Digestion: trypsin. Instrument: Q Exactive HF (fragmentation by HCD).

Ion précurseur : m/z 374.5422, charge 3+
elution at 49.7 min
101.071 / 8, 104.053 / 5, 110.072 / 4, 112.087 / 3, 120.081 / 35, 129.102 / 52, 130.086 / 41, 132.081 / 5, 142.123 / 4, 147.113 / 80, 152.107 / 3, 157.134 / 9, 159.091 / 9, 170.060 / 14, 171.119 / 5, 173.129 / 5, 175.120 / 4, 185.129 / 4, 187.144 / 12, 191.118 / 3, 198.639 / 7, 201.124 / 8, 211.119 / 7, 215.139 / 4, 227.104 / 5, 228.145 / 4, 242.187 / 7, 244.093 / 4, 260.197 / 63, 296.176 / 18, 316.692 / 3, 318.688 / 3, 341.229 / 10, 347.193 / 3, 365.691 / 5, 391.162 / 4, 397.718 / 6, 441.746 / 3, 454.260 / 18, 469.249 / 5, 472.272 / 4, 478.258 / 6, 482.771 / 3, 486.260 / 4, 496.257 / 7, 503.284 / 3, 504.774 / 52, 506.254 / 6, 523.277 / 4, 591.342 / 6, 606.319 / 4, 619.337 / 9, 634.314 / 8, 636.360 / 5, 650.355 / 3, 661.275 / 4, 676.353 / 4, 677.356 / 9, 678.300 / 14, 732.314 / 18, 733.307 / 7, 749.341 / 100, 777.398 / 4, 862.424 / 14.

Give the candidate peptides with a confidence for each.
LARMFQDIK (confidence 0.99)

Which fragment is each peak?
101.071  imm. Q
104.053  imm. M
112.087  imm. R-NH3
120.081  imm. F
129.102  y1-H2O
130.086  y1-NH3
147.113  y1
157.134  a2
171.119  b3^2+
185.129  b2
228.145  internal AR
242.187  y2-H2O
244.093  internal QD
260.197  y2
341.229  b3
365.691  b6-NH3^2+
391.162  internal FQD
454.260  b4-H2O
469.249  y7^2+
472.272  b4
486.260  y4-NH3
496.257  y8-NH3^2+
503.284  y4
504.774  y8^2+
506.254  internal ARMF
591.342  a5
619.337  b5
650.355  y5
862.424  b7

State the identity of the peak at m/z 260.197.
m/z 260.197, ion y2, the last 2 residues (IK), charge 1+.

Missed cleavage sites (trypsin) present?
The enzyme failed to cut after R3, giving a count of 1.

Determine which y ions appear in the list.
y1, y2, y4, y5, y7 and y8.

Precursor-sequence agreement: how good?
The m/z should be 374.5427 in theory, so the error is -1.4 ppm.